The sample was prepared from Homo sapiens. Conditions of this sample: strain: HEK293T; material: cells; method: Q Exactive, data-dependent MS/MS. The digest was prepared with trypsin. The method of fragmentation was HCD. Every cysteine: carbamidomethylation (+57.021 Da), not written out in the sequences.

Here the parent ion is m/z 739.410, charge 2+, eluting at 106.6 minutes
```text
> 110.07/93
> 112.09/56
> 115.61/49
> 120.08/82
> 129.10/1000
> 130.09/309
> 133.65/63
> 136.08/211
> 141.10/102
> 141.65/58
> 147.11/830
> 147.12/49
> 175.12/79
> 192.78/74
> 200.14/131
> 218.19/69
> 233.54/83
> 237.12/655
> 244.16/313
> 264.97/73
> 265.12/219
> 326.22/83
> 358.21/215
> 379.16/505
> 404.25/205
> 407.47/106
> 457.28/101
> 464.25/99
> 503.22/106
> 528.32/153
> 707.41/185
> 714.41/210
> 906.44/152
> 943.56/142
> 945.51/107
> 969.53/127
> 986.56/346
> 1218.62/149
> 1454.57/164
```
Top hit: (+43.01)-TYNITKSVAVNPK
P(correct): 0.65
Not ruled out: TYNITK(+43.01)SVAVNPK [0.25]
Fragment annotation for the leading candidate: [(129.10, "y1-H2O"), (130.09, "y1-NH3"), (136.08, "imm. Y"), (147.11, "y1"), (244.16, "y2"), (358.21, "y3"), (457.28, "y4"), (528.32, "y5"), (714.41, "y7"), (943.56, "y9")]